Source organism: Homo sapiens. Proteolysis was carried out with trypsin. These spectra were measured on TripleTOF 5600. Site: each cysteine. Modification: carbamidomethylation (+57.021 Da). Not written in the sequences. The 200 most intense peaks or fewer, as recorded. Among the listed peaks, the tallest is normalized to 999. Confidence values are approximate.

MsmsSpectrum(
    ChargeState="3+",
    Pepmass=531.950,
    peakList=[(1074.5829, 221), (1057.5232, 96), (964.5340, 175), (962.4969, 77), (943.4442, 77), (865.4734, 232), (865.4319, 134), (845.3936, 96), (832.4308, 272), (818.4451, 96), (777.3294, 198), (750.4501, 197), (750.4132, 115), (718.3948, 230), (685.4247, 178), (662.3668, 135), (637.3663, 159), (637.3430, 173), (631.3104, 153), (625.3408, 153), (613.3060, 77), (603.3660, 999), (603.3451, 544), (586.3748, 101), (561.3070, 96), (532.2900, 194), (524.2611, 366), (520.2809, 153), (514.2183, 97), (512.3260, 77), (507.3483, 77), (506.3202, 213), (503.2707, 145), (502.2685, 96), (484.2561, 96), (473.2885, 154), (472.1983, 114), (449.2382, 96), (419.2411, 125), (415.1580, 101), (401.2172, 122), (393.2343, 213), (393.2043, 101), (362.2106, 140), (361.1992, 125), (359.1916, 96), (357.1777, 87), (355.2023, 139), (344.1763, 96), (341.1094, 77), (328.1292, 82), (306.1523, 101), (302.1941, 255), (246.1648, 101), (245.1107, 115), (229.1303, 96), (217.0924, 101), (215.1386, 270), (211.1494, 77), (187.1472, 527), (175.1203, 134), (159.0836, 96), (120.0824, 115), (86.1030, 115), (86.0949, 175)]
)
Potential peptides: {"TIFSALENDPLFAR": "99%"}
Modifications: none | Formula: C73H112N18O22 | Calculated monoisotopic mass: 1592.8199 Da | Bond coverage: 8 of 13 | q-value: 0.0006 | Order taken from the database: T1-I2, L6-E7, P10-A13
Peak assignments:
- 86.0949: immonium L/I
- 120.0824: immonium F
- 175.1203: y1
- 187.1472: a2
- 215.1386: b2
- 229.1303: y2-NH3
- 357.1777: internal-LEN
- 362.2106: b3
- 449.2382: b4
- 502.2685: b5-H2O
- 520.2809: b5
- 603.3660: y5
- 718.3948: y6
- 832.4308: y7